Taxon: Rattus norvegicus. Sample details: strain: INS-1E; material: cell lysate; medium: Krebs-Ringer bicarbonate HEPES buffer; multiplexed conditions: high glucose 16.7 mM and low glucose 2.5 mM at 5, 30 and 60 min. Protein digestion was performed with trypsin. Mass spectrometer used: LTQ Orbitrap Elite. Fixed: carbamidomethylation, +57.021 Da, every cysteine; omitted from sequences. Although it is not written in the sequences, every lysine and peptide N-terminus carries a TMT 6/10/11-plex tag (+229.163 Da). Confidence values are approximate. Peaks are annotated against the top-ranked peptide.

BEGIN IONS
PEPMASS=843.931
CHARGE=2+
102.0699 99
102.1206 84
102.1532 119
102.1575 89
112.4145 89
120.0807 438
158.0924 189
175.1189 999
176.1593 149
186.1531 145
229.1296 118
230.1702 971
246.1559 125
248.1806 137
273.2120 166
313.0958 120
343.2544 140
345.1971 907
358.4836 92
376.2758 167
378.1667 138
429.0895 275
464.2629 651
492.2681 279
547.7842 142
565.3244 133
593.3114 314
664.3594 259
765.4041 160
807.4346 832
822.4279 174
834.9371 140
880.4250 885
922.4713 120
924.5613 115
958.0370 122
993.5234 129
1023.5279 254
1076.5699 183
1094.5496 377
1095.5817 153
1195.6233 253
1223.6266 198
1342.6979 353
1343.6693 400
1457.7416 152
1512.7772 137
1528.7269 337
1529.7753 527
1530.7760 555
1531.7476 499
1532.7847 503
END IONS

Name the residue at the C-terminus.
R = arginine.

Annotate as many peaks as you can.
y1 +R 175.1189, y2 +A 246.1559, y4 +FA 464.2629, y7 +LTE 807.4346, y8 +D 922.4713, y9 +T 1023.5279, y10²⁺ +A 547.7842, b1 +D 345.1971, b2 +F 492.2681, b3 +T 593.3114, b4 +A 664.3594, b5 +T 765.4041, b6 +D 880.4250, b7 +L 993.5234, b8 +T 1094.5496, y1-NH3 158.0924, y2-NH3 229.1296, a3 565.3244, p-H2O²⁺ 834.9371, TEF internal 378.1667, immonium F 120.0807, intact tag 230.1702

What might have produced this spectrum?
DFTATDLTEFAAR
Confidence in the match: 99%

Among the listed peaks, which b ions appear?
b1, b2, b3, b4, b5, b6, b7 and b8.